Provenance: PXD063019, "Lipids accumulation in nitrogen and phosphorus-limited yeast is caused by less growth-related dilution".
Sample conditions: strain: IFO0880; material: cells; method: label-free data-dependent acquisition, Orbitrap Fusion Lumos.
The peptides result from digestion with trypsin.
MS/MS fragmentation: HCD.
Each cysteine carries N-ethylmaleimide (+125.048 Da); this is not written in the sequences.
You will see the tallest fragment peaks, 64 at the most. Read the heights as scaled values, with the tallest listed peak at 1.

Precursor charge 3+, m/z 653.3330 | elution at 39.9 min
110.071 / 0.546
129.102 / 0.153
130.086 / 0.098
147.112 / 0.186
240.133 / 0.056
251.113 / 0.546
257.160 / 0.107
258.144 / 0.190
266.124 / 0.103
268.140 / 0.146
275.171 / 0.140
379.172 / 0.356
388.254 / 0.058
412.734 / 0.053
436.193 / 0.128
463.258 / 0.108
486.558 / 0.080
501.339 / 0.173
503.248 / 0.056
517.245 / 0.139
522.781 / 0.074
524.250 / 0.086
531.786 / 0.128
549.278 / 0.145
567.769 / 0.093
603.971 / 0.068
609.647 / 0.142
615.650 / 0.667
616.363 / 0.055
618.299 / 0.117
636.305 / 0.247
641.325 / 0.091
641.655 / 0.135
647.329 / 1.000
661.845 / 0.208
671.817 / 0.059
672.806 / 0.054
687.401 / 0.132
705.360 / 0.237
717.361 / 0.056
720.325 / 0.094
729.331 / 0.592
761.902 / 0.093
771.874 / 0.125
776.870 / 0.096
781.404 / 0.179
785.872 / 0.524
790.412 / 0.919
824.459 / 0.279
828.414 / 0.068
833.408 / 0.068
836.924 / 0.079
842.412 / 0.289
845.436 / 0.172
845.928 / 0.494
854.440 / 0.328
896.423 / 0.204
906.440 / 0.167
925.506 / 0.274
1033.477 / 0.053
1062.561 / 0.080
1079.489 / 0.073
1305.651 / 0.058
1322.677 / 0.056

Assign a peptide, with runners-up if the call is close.
1. (+42.01)-AHQGLSPYHTHADLLQK [99%]

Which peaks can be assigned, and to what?
110.07	H immonium
129.10	y_1-18
130.09	y_1-17
147.11	y_1
251.11	b_2
257.16	y_2-18
258.14	y_2-17
266.12	int(HQ)
275.17	y_2
379.17	b_3
388.25	y_3
412.73	y_7^2
436.19	b_4
463.26	y_8^2
501.34	y_4
517.25	b_9^2
522.78	y_9-18^2
531.79	y_9^2
549.28	b_5
567.77	b_10^2
615.65	y_16^3
616.36	y_5
618.30	b_6-18
636.31	b_6
647.33	precursor-18^3
661.85	y_11^2
671.82	b_12^2
687.40	y_6
705.36	y_12^2
720.33	b_13-18^2
729.33	b_13^2
761.90	y_13^2
776.87	b_14-18^2
781.40	y_14-18^2
785.87	b_14^2
790.41	y_14^2
824.46	y_7
833.41	b_15-18^2
842.41	b_15^2
845.44	y_15-18^2
845.93	y_15-17^2
854.44	y_15^2
896.42	b_8
906.44	b_16^2
925.51	y_8
1033.48	b_9
1062.56	y_9
1305.65	y_11-17
1322.68	y_11